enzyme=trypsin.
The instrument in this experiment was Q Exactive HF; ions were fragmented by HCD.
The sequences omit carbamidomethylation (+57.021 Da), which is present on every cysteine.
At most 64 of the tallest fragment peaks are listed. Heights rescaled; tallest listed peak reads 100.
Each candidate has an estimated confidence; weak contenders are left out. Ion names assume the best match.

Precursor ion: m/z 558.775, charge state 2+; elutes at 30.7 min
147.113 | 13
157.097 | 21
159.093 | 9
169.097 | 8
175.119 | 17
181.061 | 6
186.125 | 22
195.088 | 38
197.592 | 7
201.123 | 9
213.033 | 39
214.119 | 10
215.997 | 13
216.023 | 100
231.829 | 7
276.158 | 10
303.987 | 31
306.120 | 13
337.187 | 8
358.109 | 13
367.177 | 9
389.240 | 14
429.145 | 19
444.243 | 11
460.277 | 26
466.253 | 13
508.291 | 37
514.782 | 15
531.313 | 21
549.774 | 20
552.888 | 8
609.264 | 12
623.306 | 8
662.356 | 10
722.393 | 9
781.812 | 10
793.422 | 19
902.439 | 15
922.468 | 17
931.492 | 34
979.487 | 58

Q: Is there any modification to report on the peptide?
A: No, there is none to report.

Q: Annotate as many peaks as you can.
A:
175.12  y(1)+ +R
508.29  y(4)+ +GLY
793.42  y(7)+ +AVD
922.47  y(8)+ +E
979.49  y(9)+ +G
195.09  b(2)+ +HG
609.26  b(6)+
306.12  b(3)-H2O+
549.77  prec-H2O++

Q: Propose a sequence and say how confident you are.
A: HGEAVDGLYR
Estimated probability: 99%

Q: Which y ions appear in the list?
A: y1, y4, y7, y8 and y9.